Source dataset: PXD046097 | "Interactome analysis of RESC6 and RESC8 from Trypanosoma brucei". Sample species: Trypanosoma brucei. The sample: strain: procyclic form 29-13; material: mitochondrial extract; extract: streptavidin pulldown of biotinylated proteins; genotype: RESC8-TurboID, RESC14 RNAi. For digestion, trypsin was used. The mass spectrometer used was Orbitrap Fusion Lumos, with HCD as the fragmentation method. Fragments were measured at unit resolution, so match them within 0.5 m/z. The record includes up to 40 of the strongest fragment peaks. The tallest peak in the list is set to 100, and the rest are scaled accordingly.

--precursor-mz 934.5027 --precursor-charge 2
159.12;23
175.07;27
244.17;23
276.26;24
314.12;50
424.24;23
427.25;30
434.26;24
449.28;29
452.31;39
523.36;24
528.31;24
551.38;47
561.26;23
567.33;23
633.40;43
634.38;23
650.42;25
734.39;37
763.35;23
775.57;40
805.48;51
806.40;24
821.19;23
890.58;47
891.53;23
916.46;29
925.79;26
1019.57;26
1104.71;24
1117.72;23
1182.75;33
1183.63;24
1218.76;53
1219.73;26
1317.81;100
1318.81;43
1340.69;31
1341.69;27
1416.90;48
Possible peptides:
1. NLSHVVNTIDSAIVETR 99%
PTMs: none; Formula: C79H134N24O28; Calculated mass: 1866.9799 Da; Matched intensity: 58%; Cleavages seen: 9 of 16; From protein: Uncharacterized protein (Tb11.55.0017, Q386Z2); Species: Trypanosoma brucei; Precursor neutral mass: 1866.991 Da
Identified fragments:
y1	175.07
y2	276.26
a4	424.24
b4-H2O	434.26
b4	452.31
a5	523.36
b5	551.38
b6-NH3	633.40
b6-NH3 isotope	634.38
b6	650.42
y7	775.57
y15(2+)	821.19
y8	890.58
y8 isotope	891.53
prec-H2O(2+)	925.79
y10	1104.71
y11	1218.76
y11 isotope	1219.73
y12	1317.81
y12 isotope	1318.81
y13	1416.90